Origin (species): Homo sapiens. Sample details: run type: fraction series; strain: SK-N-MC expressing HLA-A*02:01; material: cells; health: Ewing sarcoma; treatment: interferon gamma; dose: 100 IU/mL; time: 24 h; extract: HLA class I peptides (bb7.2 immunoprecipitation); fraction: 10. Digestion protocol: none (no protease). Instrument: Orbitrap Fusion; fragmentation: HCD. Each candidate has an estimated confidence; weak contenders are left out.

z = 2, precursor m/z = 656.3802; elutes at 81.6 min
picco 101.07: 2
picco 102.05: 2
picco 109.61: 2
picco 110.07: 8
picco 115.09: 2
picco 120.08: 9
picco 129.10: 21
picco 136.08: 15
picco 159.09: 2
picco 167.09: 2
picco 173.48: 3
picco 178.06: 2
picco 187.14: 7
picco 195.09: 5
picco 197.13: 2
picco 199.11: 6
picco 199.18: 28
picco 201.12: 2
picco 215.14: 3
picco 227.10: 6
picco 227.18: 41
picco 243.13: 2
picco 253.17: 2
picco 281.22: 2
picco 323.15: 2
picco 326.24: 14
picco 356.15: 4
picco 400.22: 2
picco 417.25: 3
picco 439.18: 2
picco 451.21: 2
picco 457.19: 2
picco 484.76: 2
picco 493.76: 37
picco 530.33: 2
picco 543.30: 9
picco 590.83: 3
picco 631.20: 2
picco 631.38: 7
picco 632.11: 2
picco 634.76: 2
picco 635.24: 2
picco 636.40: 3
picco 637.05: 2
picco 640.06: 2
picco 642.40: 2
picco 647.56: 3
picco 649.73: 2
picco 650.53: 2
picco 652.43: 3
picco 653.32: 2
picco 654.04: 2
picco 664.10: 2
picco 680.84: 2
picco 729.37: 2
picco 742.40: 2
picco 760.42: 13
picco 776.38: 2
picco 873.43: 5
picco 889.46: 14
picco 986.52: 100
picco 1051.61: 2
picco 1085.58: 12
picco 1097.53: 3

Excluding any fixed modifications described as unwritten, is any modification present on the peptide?
No, there is none to report.

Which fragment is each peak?
986.52 y8
227.18 b2
493.76 y8^2
199.18 a2
889.46 y7
326.24 b3
760.42 y6
1085.58 y9
543.30 y9^2
631.38 y5
187.14 internal TL-CO
227.10 internal PE
199.11 internal PE-CO
356.15 internal PEE
215.14 internal TL
417.25 y3
590.83 b10^2
197.13 internal VP
243.13 y2-H2O
1051.61 b9
457.19 internal PEET
530.33 y4
484.76 y8-H2O^2
400.22 y3-NH3
102.05 imm. E

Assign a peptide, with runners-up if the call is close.
1) LLVPEETLREL | 99%

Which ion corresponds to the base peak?
m/z 986.52 is labelled y8, which refers to the last 8 residues (PEETLREL), charge 1+.

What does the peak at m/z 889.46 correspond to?
The ion at m/z 889.46 is y7, corresponding to the last 7 residues (EETLREL), charge 1+.